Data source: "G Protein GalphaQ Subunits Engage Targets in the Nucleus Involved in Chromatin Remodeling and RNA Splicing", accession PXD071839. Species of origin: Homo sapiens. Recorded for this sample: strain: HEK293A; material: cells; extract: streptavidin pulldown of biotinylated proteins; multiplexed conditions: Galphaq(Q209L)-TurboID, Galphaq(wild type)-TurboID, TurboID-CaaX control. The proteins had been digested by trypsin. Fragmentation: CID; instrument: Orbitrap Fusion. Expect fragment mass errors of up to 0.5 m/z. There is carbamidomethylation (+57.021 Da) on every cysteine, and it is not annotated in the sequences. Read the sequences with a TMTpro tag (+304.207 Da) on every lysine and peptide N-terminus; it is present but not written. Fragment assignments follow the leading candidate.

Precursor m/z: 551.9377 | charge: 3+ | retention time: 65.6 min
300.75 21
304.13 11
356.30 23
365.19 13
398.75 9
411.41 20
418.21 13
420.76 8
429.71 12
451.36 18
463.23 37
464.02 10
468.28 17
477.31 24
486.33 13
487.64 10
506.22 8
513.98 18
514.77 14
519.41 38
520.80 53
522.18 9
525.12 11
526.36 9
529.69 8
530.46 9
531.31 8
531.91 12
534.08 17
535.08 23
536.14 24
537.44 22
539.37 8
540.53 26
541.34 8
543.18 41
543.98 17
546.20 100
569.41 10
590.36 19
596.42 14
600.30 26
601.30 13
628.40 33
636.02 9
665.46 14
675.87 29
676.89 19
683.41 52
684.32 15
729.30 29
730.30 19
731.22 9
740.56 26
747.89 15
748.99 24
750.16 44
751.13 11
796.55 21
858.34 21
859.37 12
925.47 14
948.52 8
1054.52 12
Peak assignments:
365.19	y5(2+)
420.76	y6-H2O(2+)
429.71	y6(2+)
463.23	y3
468.28	b1
486.33	y7(2+)
543.18	y8(2+)
546.20	precursor-H2O(3+)
569.41	b2
596.42	b7(2+)
600.30	y4
601.30	y4 M+1
683.41	b3
684.32	b3 M+1
729.30	y5
740.56	b9(2+)
796.55	b4
858.34	y6
859.37	y6 M+1
925.47	b5
1054.52	b6
Interpretation: YTNLEEHCQR (firm)
Elemental formula: C63[13C]7H109N19[15N]2O23S | Mass error: +0.7 ppm | Source protein: Tectonic-like complex member MKS1 (MKS1, Q9NXB0) | Residues: 134-143 | Residues the ladder does not order: C8-Q9